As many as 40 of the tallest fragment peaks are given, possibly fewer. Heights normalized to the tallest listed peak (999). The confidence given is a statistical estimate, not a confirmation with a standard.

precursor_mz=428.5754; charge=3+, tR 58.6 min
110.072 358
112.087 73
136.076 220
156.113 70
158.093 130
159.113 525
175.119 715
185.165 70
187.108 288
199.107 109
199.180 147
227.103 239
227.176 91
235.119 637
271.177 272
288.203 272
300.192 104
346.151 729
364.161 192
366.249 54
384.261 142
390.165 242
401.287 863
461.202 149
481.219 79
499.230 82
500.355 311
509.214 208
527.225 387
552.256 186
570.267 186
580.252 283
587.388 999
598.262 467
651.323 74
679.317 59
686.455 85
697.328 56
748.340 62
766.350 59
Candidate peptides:
#1 HPEYAVSVLLR	99%
Molecular formula: C59H94N16O16
Theoretical neutral mass: 1282.7034 Da
Matched intensity: 94%
Bonds covered: 9 of 10
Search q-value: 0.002
Protein: Albumin (ALB, P02769)
Organism: Bos taurus
Observed mass: 1282.704 Da
Residues whose order the peaks leave open: H1-P2
Assignments:
110.072 358 Imm-H
112.087 73 Imm-R-NH3
136.076 220 Imm-Y
156.113 70 unknown
158.093 130 y1-NH3
159.113 525 int(VS-CO)
175.119 715 y1
185.165 70 unknown
187.108 288 int(VS)
199.107 109 int(PE-CO)
199.180 147 int(LL-CO)
227.103 239 int(PE)
227.176 91 int(LL)
235.119 637 b2
271.177 272 y2-NH3
288.203 272 y2
300.192 104 int(SVL)
346.151 729 b3-H2O
364.161 192 b3
366.249 54 unknown
384.261 142 y3-NH3
390.165 242 int(PEY)
401.287 863 y3
461.202 149 int(PEYA)
481.219 79 unknown
499.230 82 a4
500.355 311 y4
509.214 208 b4-H2O
527.225 387 b4
552.256 186 unknown
570.267 186 a5
580.252 283 b5-H2O
587.388 999 y5
598.262 467 b5
651.323 74 unknown
679.317 59 b6-H2O
686.455 85 y6
697.328 56 b6
748.340 62 unknown
766.350 59 b7-H2O

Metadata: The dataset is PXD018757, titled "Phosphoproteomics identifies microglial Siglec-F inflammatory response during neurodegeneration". Taxon: Mus musculus. Conditions of this sample: method: TMT labelled, phosphopeptide enrichment, LC-MS/MS. Digestion of the proteins employed trypsin. These are HCD spectra.